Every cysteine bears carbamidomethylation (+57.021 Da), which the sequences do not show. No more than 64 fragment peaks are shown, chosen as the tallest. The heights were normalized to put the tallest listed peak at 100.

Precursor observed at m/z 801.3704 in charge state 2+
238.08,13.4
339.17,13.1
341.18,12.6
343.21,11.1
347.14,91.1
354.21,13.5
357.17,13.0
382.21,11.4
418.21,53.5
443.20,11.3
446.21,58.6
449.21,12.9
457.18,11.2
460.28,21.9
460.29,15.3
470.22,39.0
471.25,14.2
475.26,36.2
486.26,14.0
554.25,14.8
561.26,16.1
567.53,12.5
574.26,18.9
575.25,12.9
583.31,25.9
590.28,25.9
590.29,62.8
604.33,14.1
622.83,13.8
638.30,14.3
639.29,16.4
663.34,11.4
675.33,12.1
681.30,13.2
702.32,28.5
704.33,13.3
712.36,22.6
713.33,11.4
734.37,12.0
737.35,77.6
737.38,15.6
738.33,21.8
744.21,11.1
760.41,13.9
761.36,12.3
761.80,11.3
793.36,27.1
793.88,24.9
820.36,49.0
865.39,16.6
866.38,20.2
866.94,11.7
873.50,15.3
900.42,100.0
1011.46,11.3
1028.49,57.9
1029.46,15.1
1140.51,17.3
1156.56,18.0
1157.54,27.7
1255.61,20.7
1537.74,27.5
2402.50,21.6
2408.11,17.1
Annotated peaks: 475.26 -> y4, 590.29 -> y5 +D, 737.35 -> y6 +F, 900.42 -> y7 +Y, 1028.49 -> y8 +Q, 1156.56 -> y9 +Q, 1255.61 -> y10 +V, 347.14 -> b3 +M(+15.99)AQ, 446.21 -> b4 +V, 574.26 -> b5 +Q, 702.32 -> b6 +Q, 865.39 -> b7 +Y, 343.21 -> y3-H2O, 1011.46 -> y8-NH3, 382.21 -> b4-CH4SO, 418.21 -> a4
Leading candidate: M(+15.99)AQVQQYFDNSVR
Chance of being right: 99%
Intensity explained: 45%; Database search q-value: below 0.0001; Protein: Protein hob3 (hob3, Q9UUM7); Protein's organism: Schizosaccharomyces pombe; Observed mass: 1600.726 Da; Order taken from the database: M1-Q3, N10-R13

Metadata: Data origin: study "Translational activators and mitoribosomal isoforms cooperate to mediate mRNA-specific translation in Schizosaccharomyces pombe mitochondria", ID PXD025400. The material is from Schizosaccharomyces pombe 927. The study identifies translational activators (Cbp7, Cbp8) and partners controlling Cytb and Cox1 synthesis in fission yeast mitochondria. cMyc-tagged Cbp7, Mrh5 and Ppr4 were immunoprecipitated from mitochondrial extracts, with an untagged wild type as control, and co-purifying proteins were identified by LC-MS/MS. Sample conditions: material: mitochondria; extract: anti-cMyc immunoprecipitate. Peptides were produced with trypsin as the protease. Acquisition instrument: timsTOF Pro.